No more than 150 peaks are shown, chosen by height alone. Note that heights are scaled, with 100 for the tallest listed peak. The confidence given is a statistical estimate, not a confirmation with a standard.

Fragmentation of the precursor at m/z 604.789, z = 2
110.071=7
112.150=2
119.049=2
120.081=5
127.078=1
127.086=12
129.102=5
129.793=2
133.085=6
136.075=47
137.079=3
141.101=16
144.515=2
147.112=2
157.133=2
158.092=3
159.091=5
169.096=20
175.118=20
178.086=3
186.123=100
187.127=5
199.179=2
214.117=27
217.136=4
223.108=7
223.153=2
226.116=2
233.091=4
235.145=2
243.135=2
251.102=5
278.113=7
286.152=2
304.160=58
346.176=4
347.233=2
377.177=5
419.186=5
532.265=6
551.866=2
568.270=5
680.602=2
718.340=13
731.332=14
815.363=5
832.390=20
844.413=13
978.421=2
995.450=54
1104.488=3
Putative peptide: NVYNWIDER (secure)
Mods: none
Theoretical neutral mass: 1207.5622 Da
Intensity explained: 71%
Cleavages seen: 7 of 8
Precursor neutral mass: 1207.563 Da
Marked peaks:
immonium Y: 136.075
immonium Y isotope: 137.079
y1-NH3: 158.092
immonium W: 159.091
y1: 175.118
a2: 186.123
a2 isotope: 187.127
b2: 214.117
int. YN: 278.113
y2-H2O: 286.152
y2: 304.160
b3: 377.177
y3: 419.186
y4: 532.265
y5: 718.340
y6-NH3: 815.363
y6: 832.390
y7-NH3: 978.421
y7: 995.450

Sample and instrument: The sample was digested using trypsin. Acquisition was done on Q Exactive. These are deconvoluted peaks, so an ion of higher charge, the precursor included, can appear at its 1+ m/z.